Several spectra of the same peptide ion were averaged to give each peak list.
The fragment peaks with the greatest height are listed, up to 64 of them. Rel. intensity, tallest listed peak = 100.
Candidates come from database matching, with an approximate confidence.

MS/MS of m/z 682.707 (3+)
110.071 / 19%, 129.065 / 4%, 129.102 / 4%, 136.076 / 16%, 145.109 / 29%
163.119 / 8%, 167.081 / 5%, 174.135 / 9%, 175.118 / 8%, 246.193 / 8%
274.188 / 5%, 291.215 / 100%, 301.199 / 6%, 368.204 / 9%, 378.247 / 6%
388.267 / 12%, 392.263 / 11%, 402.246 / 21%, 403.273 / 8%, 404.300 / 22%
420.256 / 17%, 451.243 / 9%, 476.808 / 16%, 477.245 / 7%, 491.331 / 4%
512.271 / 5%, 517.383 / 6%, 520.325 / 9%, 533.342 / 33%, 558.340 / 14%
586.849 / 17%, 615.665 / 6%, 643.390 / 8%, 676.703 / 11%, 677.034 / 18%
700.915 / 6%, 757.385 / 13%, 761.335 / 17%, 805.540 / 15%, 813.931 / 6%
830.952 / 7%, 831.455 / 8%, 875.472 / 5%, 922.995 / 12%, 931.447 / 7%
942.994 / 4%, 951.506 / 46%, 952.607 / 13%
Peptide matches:
1. (+144.10)-GPSTC(+57.02)NLGYFK(+144.10)LEK(+144.10) [0.99]
Modified residues: an iTRAQ 4-plex tag on the N-terminus, carbamidomethylation on C5, an iTRAQ 4-plex tag on K11 and an iTRAQ 4-plex tag on K14
Chemical formula: C84[13C]9H148N21[15N]3O25S
Peaks accounted for: 136.08 immonium Y, 145.11 tag ion, 174.14 a1+, 274.19 y1-NH3+, 291.22 y1+, 368.20 b3-H2O+, 402.25 y2-H2O+, 403.27 y4++, 420.26 y2+, 476.81 y5++, 533.34 y3+, 558.34 y6++, 586.85 y7++, 615.67 y13+++, 643.39 y8++, 676.70 precursor-H2O+++, 677.03 precursor-NH3+++, 757.39 b11++, 761.34 b6+, 805.54 y4+, 813.93 b12++, 830.95 y11++, 831.46 y11++ iso1, 923.00 y13++, 931.45 b8+, 952.61 y5+

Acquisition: This sample is of Plasmodium falciparum origin. Fragmentation: HCD.